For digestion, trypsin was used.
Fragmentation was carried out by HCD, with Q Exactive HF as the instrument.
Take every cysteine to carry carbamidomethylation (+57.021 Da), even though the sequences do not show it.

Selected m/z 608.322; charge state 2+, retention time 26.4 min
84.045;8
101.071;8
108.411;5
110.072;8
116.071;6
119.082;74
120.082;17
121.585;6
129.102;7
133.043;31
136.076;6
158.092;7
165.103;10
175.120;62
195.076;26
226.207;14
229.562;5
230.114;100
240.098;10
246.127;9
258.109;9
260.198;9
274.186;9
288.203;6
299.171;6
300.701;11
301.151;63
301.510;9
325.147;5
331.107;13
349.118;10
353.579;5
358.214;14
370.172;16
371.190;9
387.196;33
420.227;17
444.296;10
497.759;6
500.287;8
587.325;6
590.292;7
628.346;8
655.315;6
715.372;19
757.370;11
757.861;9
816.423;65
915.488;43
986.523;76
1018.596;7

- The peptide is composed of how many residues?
  The peptide is 11 residues long.

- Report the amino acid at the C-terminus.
  Arginine [R].

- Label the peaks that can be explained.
  175.120: y1 +R; 387.196: y3 +PD; 500.287: y4 +I; 628.346: y5 +Q; 715.372: y6 +S; 816.423: y7 +T; 915.488: y8 +V; 986.523: y9 +A; 230.114: b2 +TQ; 301.151: b3 +A; 158.092: y1-NH3; 370.172: y3-NH3; 299.171: QAV internal; 84.045: imm Q-NH3; 101.071: imm Q

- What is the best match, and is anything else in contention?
  #1 TQAVTSQIPDR (confident, 99%)

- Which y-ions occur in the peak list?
  y1, y3, y4, y5, y6, y7, y8 and y9.

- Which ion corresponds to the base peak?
  m/z 230.114 is identified as b2, representing the first 2 residues (TQ), charge 1+.